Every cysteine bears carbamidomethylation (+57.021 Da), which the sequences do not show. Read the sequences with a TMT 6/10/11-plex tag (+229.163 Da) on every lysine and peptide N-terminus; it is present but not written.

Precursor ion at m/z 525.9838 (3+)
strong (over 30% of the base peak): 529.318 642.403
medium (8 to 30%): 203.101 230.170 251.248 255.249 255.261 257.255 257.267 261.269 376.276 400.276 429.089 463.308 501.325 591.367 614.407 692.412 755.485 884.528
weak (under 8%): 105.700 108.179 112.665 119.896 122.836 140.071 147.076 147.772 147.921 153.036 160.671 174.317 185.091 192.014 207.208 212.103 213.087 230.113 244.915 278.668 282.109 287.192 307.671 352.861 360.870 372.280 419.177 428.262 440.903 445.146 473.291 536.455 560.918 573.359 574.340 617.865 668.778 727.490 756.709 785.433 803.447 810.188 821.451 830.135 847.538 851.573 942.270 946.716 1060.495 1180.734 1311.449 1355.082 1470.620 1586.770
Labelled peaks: 376.276 (y1 +K), 463.308 (y2 +S), 591.367 (y3 +Q), 692.412 (y4 +T), 821.451 (y5 +E), 287.192 (b1 +G), 400.276 (b2 +L), 529.318 (b3 +E), 642.403 (b4 +L), 755.485 (b5 +L), 884.528 (b6 +E), 573.359 (y3-H2O), 574.340 (y3-NH3), 803.447 (y5-H2O), 372.280 (a2), 501.325 (a3), 614.407 (a4), 727.490 (a5), 212.103 (int(TQ-H2O)), 230.113 (int(TQ)), 230.170 (whole tag)
Top hit: GLELLETQSK
P(correct): 99%
Runners-up: n/a
Modifications: only the fixed ones | Chemical formula: C64[13C]8H124N14[15N]2O22 | Explained intensity: 60% | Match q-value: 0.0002 | Source protein: Presequence protease, mitochondrial (A0A3Q2GDE1) | Protein positions: 539-548

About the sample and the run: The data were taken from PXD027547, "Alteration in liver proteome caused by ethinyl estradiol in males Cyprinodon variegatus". Origin (species): Cyprinodon variegatus. Sample conditions: run type: fraction series; material: liver; sex: male; TMT mix: 5 ethinyl estradiol 100 ng/L pools and 5 solvent control (DMSO) pools; time: 7 days exposure. Proteolysis was carried out with trypsin. Data acquired on LTQ Orbitrap Elite.